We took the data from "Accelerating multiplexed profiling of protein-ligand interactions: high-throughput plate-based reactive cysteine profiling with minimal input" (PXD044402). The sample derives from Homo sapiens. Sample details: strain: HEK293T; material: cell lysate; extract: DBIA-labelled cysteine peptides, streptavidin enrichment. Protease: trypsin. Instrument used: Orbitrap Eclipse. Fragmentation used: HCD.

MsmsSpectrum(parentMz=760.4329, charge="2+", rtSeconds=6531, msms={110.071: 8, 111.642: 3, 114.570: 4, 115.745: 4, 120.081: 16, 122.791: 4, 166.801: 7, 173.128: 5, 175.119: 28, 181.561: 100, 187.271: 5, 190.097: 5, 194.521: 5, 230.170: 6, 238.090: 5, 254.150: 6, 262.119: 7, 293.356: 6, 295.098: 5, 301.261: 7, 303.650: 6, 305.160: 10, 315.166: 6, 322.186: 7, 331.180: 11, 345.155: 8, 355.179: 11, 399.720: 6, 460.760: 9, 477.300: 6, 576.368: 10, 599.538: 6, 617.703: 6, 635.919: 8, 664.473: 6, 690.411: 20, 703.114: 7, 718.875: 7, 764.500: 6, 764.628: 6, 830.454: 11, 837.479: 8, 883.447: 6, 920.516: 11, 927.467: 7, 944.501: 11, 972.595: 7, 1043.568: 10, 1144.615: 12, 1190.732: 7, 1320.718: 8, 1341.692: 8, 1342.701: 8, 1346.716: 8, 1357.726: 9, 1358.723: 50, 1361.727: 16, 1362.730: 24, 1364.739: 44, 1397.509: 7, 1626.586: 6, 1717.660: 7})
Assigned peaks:
mz,ion
120.081,imm. F
175.119,y1
305.160,y2-NH3
315.166,int. TVN
322.186,y2
477.300,b2
576.368,b3
690.411,b4
830.454,y6
837.479,b5
920.516,b6-H2O
927.467,y7-NH3
944.501,y7
1043.568,y8
1144.615,y9
Top candidate: [TMTpro]-ATVNFTLFFR [99%]
Elemental formula: C67[13C]7H111N15[15N]2O17; Calculated mass: 1518.8519 Da; Matched intensity: 25%; Bond coverage: 7 of 9; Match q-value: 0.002; Protein match: Tyrosine-protein phosphatase non-receptor type 13 (PTPN13, Q12923); Position in protein: 650-659; Residues the ladder does not order: T6-F8